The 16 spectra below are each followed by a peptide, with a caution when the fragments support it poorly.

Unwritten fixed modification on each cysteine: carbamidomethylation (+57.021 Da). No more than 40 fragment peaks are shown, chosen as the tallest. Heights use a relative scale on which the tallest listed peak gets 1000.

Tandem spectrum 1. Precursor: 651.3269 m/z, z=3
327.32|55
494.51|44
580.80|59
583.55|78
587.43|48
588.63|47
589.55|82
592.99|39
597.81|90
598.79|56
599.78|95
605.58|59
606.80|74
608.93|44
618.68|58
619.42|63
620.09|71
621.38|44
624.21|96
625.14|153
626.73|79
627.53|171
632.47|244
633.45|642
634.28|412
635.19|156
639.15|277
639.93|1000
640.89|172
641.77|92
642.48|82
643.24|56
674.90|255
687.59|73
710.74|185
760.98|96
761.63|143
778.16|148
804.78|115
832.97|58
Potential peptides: {"EGTGSTATSSGSAGGAVGKGKGK": 0.90}
Mods: none
Calculated monoisotopic mass: 1950.9607 Da
Mass error: -0.9 ppm
Precursor neutral mass: 1950.959 Da
Peak identities:
580.80 → y14(2+)
589.55 → y21(3+)
624.21 → y15(2+)
639.93 → b16(2+)
674.90 → y16(2+)
710.74 → y17(2+)
760.98 → y18(2+)
804.78 → y19(2+)
832.97 → y20(2+)

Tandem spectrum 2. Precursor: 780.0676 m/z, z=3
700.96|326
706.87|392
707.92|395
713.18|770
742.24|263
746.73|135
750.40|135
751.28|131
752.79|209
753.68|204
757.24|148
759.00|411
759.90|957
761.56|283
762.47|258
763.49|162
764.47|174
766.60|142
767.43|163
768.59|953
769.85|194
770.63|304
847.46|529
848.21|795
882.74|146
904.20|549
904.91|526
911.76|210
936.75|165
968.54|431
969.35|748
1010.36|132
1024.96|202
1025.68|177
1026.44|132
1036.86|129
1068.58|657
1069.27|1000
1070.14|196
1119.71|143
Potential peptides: {"TTSLELFM[Oxidation]YLNEVAGKHGVGR": 0.90}
Mods: oxidation on M8
Calculated monoisotopic mass: 2337.1787 Da
Mass error: +1.0 ppm
From protein: Argininosuccinate synthase (Ass1, P16460)
Protein positions: 245-265
Precursor neutral mass: 2337.181 Da
Peak identities:
746.73 → y20(3+)
764.47 → y8-NH3 or a7
847.46 → y15(2+)
904.20 → y16(2+)
968.54 → y17(2+)
1024.96 → y18(2+)
1068.58 → y19(2+)

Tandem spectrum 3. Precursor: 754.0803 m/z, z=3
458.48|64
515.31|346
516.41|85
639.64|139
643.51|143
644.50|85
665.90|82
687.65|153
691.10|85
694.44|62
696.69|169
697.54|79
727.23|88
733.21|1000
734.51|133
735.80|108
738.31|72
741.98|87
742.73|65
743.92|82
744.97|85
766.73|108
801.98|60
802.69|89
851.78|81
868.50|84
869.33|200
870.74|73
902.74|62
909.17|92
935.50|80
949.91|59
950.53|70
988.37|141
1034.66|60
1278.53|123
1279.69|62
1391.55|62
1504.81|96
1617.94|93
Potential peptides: {"RTM[Oxidation]TEVGGSVEDLILKGPITK": 0.99}
Mods: oxidation on M3
Calculated monoisotopic mass: 2259.2144 Da
Mass error: +2.0 ppm
From protein: Cathepsin D (Ctsd, P18242)
Protein positions: 34-54
Precursor neutral mass: 2259.219 Da
Peak identities:
458.48 → y4
515.31 → y5
516.41 → y5 isotope
639.64 → b12(2+)
643.51 → y6
687.65 → b13-H2O(2+)
696.69 → b13(2+)
734.51 → b6
735.80 → y14(2+)
743.92 → b14-H2O(2+)
851.78 → y8-H2O
935.50 → b9
950.53 → b18(2+)
1034.66 → b10
1278.53 → b12
1279.69 → b12 isotope
1391.55 → b13
1504.81 → b14
1617.94 → b15

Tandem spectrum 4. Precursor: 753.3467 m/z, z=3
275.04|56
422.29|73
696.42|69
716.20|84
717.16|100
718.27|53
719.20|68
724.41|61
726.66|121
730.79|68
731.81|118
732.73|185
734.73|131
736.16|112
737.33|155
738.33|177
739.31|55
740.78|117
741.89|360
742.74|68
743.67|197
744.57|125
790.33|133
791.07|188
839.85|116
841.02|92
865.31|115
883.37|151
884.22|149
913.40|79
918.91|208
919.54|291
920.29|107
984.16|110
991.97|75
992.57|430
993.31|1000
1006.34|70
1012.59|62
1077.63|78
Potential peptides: {"NCFASVFEKYFQFQEEGK": 0.99}
Mods: only the fixed ones
Calculated monoisotopic mass: 2257.0150 Da
Mass error: +1.4 ppm
From protein: Actin-related protein 2/3 complex subunit 2 (Arpc2, Q9CVB6)
Protein positions: 119-136
Precursor neutral mass: 2257.018 Da
Peak identities:
275.04 → b2
422.29 → b3
717.16 → y11(2+)
719.20 → y6-H2O
737.33 → y6
790.33 → y12(2+)
839.85 → y13(2+)
865.31 → y7
883.37 → y14(2+)
918.91 → y15(2+)
992.57 → y16(2+)
1012.59 → y8

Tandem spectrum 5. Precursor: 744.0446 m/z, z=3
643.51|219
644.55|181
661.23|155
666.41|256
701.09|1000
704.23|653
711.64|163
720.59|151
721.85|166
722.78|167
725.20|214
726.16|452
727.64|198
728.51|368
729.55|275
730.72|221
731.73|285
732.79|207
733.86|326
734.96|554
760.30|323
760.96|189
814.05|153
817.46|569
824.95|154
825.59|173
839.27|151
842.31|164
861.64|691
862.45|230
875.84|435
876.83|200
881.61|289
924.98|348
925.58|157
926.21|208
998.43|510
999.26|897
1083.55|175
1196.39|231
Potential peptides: {"SFFSEIISSISDVKFSHSGR": 0.90}
Mods: none
Calculated monoisotopic mass: 2229.1066 Da
Mass error: +2.4 ppm
Precursor neutral mass: 2229.112 Da
Peak identities:
704.23 → y13(2+)
760.30 → y14(2+)
881.61 → y16(2+)
924.98 → y17(2+)
998.43 → b9 or y18(2+)

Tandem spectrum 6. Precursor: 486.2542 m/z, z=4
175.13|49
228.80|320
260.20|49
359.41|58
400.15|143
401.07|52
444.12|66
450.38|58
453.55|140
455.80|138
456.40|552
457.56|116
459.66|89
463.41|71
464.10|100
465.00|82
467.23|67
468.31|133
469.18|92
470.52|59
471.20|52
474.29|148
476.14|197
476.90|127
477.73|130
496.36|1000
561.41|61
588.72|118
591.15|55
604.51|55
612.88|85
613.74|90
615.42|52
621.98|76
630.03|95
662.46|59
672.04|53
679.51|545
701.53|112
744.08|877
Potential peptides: {"LWNTKHHPEDVEPALR": 0.99}
Mods: none
Calculated monoisotopic mass: 1940.9857 Da
Mass error: +1.0 ppm
Precursor neutral mass: 1940.988 Da
Peak identities:
175.13 → y1
228.80 → y4(2+)
359.41 → y3
400.15 → y7(2+)
453.55 → b11(3+)
455.80 → y8-H2O(2+)
456.40 → y4
457.56 → y4 isotope
459.66 → b7(2+)
496.36 → b12(3+)
630.03 → b10(2+)
679.51 → b11(2+)
744.08 → b12(2+)

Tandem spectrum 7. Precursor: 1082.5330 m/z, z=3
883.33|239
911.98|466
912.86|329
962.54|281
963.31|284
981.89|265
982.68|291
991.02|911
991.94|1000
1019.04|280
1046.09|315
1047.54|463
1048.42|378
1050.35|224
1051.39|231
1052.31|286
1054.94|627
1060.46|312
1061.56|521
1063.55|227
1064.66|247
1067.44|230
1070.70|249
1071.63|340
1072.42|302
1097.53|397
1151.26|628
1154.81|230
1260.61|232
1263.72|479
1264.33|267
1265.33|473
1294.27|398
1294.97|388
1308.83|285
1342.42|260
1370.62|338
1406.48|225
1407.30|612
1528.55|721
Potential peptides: {"[Acetyl]-M[Oxidation]DEEYDVIVLGTGLTECILSGIM[Oxidation]SVNGKK": 0.90}
Mods: acetylation on the N-terminus, oxidation on M1 and oxidation on M23
Calculated monoisotopic mass: 3244.5553 Da
Mass error: +6.7 ppm
From protein: Rab GDP dissociation inhibitor alpha (Gdi1, P50396)
Protein positions: 1-29
Precursor neutral mass: 3244.577 Da
Peak identities:
883.33 → y16(2+)
911.98 → y17(2+)
962.54 → y18(2+)
991.02 → y19(2+)
1047.54 → y20(2+)
1097.53 → y21(2+)
1260.61 → y24(2+)
1342.42 → y25(2+)
1528.55 → y28(2+)

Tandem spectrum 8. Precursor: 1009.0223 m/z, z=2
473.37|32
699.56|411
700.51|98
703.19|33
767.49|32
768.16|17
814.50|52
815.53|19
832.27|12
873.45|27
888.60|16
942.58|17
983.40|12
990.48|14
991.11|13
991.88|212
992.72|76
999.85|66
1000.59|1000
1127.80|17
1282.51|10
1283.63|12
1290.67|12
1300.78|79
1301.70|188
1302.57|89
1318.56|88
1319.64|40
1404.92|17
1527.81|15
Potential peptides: {"QILEENYGQKDPEKVAR": 0.99}
Mods: none
Calculated monoisotopic mass: 2016.0276 Da
Mass error: +1.2 ppm
From protein: Farnesyl pyrophosphate synthase (Fdps, Q920E5)
Protein positions: 284-300
Precursor neutral mass: 2016.030 Da
Peak identities:
473.37 → y4
699.56 → y6
700.51 → y6 isotope
703.19 → y12(2+)
767.49 → y13(2+)
814.50 → y7
815.53 → y7 isotope
873.45 → b7-NH3
1300.78 → b11-H2O
1301.70 → b11-NH3
1302.57 → b11-NH3 isotope
1318.56 → b11
1319.64 → b11 isotope

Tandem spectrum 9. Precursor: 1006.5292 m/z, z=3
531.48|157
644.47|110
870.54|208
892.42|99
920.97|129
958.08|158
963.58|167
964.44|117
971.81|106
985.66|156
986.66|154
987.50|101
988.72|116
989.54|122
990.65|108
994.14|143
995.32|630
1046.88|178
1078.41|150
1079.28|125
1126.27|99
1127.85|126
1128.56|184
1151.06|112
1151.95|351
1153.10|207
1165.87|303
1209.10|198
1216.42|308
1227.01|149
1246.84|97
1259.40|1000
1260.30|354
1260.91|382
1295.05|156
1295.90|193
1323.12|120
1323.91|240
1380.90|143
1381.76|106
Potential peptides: {"[Acetyl]-SQDGASQFQEVILQELELSVKKELEK": 0.60}
Precursor neutral mass: 3016.566 Da
Peak identities:
920.97 → y24(3+)
1078.41 → y18(2+)
1151.95 → y19(2+)
1259.40 → y21(2+)
1295.05 → y22(2+)
1323.12 → y23(2+)
1380.90 → y24(2+)

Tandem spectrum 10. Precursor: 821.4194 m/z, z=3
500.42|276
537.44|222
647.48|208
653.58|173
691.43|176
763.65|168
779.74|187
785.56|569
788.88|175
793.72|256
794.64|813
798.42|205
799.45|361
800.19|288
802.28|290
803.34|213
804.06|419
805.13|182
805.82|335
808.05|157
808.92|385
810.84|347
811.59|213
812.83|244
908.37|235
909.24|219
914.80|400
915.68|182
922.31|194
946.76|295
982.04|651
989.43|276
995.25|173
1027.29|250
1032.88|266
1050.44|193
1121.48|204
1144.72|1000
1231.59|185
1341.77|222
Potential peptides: {"VSNTLESRLDLIAQQM[Oxidation]M[Oxidation]PEVR": 0.90}
Mods: oxidation on M16 and oxidation on M17
Calculated monoisotopic mass: 2461.2305 Da
Mass error: +2.4 ppm
From protein: V-type proton ATPase subunit E 1 (Atp6v1e1, P50518)
Protein positions: 192-212
Precursor neutral mass: 2461.236 Da
Peak identities:
500.42 → y4
647.48 → y5
779.74 → y13-H2O(2+)
788.88 → y13(2+) or y20(3+)
794.64 → y6
908.37 → b16(2+)
922.31 → y7
982.04 → b17(2+)
1050.44 → y8
1121.48 → y9
1144.72 → b20(2+)
1341.77 → b12

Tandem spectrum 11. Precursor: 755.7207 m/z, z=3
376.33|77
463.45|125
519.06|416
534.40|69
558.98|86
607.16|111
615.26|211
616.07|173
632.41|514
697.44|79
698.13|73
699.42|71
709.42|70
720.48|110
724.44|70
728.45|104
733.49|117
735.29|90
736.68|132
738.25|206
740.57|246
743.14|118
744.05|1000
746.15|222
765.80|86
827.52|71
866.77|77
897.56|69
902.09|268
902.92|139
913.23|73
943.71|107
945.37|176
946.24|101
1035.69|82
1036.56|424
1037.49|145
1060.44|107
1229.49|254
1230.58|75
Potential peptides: {"LYGEKTYNFLPEYLASTQK": 0.90}
Mods: none
Calculated monoisotopic mass: 2264.1365 Da
Mass error: +1.7 ppm
From protein: Leukocyte elastase inhibitor A (Serpinb1a, Q9D154)
Protein positions: 92-110
Precursor neutral mass: 2264.140 Da
Peak identities:
376.33 → y3
463.45 → y4 or b4
519.06 → y9(2+)
534.40 → y5
558.98 → b9(2+)
615.26 → b10(2+)
728.45 → b12(2+)
827.52 → a7
866.77 → b14(2+)
902.09 → y15(2+) or b15(2+)
945.37 → b16(2+)
1036.56 → y9
1037.49 → y9 isotope
1060.44 → b18(2+)
1229.49 → b10
1230.58 → b10 isotope

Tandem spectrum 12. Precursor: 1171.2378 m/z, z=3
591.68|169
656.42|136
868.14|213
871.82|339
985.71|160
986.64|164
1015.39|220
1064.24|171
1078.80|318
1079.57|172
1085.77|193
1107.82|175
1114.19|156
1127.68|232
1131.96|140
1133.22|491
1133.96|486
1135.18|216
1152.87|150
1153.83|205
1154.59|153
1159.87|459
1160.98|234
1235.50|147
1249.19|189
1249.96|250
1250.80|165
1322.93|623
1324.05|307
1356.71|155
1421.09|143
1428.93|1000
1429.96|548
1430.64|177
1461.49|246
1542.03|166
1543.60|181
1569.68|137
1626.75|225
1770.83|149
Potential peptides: {"DGSGDSHPDFPEDADIDLKDVDKILLISEDLK": 0.90}
Mods: none
Calculated monoisotopic mass: 3510.6890 Da
Mass error: +0.7 ppm
From protein: Peptidyl-prolyl cis-trans isomerase D (Ppid, Q9CR16)
Protein positions: 196-227
Precursor neutral mass: 3510.692 Da
Peak identities:
656.42 → b7
868.14 → b9
871.82 → y15(2+)
985.71 → y17(2+)
1015.39 → b10
1064.24 → b20(2+)
1078.80 → y19(2+)
1133.22 → y31(3+)
1153.83 → y10-H2O
1235.50 → b23(2+)
1249.19 → y22(2+)
1322.93 → y23(2+)
1356.71 → b13
1428.93 → y25(2+)
1461.49 → b27(2+)
1569.68 → b29(2+)
1626.75 → b30(2+) or y29(2+)
1770.83 → b17

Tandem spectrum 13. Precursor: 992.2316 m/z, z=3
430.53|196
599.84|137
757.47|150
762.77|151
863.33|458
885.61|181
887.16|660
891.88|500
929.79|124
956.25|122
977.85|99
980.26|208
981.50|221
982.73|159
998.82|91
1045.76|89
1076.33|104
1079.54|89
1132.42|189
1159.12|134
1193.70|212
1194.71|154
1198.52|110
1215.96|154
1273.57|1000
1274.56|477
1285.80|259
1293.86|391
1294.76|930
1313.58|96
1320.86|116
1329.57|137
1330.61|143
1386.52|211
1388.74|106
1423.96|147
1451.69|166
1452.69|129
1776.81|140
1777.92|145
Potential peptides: {"STEAPLIIRPDSGNPLDTVLKVLDILGK": 0.99}
Mods: none
Calculated monoisotopic mass: 2973.6750 Da
Mass error: -0.7 ppm
From protein: Nicotinamide phosphoribosyltransferase (Nampt, Q99KQ4)
Protein positions: 303-330
Precursor neutral mass: 2973.673 Da
Peak identities:
430.53 → y4
599.84 → y11(2+)
757.47 → y7
762.77 → y14(2+)
863.33 → y24(3+)
885.61 → y8
887.16 → b25(3+)
891.88 → y17(2+)
929.79 → y26(3+)
980.26 → b19-H2O(2+)
981.50 → b9
998.82 → y9
1045.76 → b20(2+)
1132.42 → y21(2+)
1159.12 → b22(2+)
1193.70 → b11
1194.71 → b11 isotope
1198.52 → y11
1215.96 → b23(2+)
1273.57 → b24(2+)
1293.86 → y24(2+)
1313.58 → y12
1329.57 → y25(2+) or b25(2+)
1386.52 → b26(2+)
1451.69 → b14
1452.69 → b14 isotope
1776.81 → b17
1777.92 → b17 isotope

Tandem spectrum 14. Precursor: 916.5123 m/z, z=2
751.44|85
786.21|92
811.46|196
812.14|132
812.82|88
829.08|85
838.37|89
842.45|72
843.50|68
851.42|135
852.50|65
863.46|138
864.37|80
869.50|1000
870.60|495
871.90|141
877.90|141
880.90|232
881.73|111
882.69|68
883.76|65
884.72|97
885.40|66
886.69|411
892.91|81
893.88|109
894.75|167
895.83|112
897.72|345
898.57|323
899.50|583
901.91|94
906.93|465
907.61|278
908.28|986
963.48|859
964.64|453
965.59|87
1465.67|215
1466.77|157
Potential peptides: {"LPRPSSLPDKTQLHSR": 0.90}
Mods: none
Calculated monoisotopic mass: 1831.0064 Da
Mass error: +2.0 ppm
From protein: Fermitin family homolog 3 (Fermt3, Q8K1B8)
Protein positions: 213-228
Precursor neutral mass: 1831.010 Da
Peak identities:
751.44 → b7
811.46 → y14(2+)
869.50 → y7
870.60 → y7 isotope
907.61 → prec-H2O(2+)
908.28 → prec-NH3(2+)
963.48 → b9
964.64 → b9 isotope
1465.67 → y13
1466.77 → y13 isotope

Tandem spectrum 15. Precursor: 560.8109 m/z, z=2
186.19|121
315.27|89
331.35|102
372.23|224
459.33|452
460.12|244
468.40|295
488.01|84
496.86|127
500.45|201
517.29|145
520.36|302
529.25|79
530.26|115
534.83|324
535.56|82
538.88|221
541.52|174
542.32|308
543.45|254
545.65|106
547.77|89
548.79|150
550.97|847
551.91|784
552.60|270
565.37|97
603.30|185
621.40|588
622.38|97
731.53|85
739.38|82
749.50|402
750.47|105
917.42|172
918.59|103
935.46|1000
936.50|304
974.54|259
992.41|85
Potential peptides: {"GKWKTPFEK": 0.99}
Mods: none
Calculated monoisotopic mass: 1119.6077 Da
Mass error: -0.4 ppm
From protein: Plasminogen activator inhibitor 2, macrophage (Serpinb2, P12388)
Protein positions: 206-214
Precursor neutral mass: 1119.607 Da
Peak identities:
186.19 → b2
372.23 → b3
468.40 → y7(2+)
488.01 → b8(2+)
500.45 → b4
520.36 → y4
621.40 → y5
622.38 → y5 isotope
749.50 → y6
750.47 → y6 isotope
935.46 → y7
936.50 → y7 isotope
974.54 → b8

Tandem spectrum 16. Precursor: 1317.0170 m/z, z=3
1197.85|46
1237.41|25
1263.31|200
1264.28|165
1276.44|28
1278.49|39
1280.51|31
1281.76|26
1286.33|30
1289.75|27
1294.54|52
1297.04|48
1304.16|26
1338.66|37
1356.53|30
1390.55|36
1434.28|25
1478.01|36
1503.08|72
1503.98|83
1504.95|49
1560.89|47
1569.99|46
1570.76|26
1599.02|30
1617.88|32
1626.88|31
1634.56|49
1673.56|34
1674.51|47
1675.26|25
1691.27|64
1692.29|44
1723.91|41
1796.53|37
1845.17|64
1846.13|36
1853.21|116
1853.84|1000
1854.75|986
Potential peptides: {"IFVGGLNPEATEEKIREYFGQFGEIEAIELPIDPK": 0.90}
Mods: none
Calculated monoisotopic mass: 3948.0197 Da
Mass error: +2.4 ppm
From protein: Heterogeneous nuclear ribonucleoprotein A/B (Hnrnpab, Q99020)
Protein positions: 161-195
Precursor neutral mass: 3948.029 Da
Peak identities:
1569.99 → b28(2+)
1599.02 → b15
1634.56 → b29(2+)
1853.84 → b33(2+)

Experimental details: Derived from Mus musculus. Peptides were produced with trypsin as the protease. Acquisition instrument: LTQ Orbitrap. Fragments were measured at unit resolution, so match them within 0.5 m/z.